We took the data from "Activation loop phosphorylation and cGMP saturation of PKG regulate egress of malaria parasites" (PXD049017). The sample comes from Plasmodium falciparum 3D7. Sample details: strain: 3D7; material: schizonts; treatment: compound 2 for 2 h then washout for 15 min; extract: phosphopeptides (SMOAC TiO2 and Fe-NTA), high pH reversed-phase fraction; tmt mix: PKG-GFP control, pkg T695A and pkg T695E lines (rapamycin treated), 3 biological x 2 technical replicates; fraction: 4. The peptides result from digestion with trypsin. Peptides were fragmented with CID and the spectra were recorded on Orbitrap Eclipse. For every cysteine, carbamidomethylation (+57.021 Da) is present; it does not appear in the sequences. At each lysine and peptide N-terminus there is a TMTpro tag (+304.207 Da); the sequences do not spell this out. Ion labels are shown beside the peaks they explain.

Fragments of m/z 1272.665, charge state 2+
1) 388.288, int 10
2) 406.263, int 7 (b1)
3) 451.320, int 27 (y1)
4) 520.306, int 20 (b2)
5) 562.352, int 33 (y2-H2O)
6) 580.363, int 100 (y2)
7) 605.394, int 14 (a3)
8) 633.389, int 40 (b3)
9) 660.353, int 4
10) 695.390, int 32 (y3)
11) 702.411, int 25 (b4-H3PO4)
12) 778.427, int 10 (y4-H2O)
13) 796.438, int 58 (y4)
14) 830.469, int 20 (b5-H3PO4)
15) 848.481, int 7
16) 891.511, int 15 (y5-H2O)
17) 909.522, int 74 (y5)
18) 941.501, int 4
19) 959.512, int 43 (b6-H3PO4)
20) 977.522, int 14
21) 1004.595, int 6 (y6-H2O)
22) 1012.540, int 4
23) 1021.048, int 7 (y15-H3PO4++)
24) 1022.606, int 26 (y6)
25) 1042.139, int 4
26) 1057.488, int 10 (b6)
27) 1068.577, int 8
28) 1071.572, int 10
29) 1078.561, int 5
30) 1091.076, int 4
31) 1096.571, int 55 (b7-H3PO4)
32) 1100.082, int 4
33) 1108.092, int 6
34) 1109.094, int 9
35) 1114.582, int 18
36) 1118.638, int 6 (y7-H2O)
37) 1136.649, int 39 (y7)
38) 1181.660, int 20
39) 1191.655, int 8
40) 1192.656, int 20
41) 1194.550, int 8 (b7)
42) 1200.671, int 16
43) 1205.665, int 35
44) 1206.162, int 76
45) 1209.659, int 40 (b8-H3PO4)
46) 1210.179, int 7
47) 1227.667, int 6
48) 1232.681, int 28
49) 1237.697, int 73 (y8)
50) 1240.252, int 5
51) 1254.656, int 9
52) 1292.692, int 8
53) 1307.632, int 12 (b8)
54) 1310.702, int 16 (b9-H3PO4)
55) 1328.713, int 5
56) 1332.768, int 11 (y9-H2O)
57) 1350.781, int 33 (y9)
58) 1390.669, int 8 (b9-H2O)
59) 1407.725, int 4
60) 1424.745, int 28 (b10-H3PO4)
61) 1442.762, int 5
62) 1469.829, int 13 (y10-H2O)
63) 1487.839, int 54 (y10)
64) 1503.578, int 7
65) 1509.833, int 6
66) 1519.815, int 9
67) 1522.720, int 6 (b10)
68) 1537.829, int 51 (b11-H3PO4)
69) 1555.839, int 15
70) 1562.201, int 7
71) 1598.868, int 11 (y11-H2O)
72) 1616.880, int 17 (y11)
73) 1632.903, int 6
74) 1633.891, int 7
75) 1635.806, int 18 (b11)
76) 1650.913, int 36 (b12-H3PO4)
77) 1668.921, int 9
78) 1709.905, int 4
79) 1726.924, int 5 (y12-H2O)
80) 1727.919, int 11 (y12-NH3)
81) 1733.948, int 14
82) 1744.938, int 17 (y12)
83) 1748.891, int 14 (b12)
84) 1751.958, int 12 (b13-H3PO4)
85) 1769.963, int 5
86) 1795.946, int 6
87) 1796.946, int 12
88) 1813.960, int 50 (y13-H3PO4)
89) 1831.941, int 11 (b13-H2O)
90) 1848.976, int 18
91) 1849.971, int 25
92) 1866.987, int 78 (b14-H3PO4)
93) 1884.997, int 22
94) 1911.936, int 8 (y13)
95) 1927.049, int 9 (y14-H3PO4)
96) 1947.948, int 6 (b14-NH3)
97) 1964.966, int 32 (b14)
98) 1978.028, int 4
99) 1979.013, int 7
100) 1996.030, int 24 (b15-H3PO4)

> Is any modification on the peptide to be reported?
Yes; phosphorylation on S4.

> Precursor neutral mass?
The neutral mass is 2543.315 Da, from (m/z − 1.00728) × 2.

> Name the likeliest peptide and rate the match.
TNIS(+79.97)QEHITNILTDEK (very high, 99%)

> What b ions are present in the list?
b1, b2, b3, b6, b7, b8, b10, b11, b12 and b14.

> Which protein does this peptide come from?
Coatomer alpha subunit, putative (PF3D7_0606700, C6KSR5), residues 1130 to 1145.

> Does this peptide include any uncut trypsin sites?
No missed sites.

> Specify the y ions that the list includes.
y1, y2, y3, y4, y5, y6, y7, y8, y9, y10, y11, y12 and y13.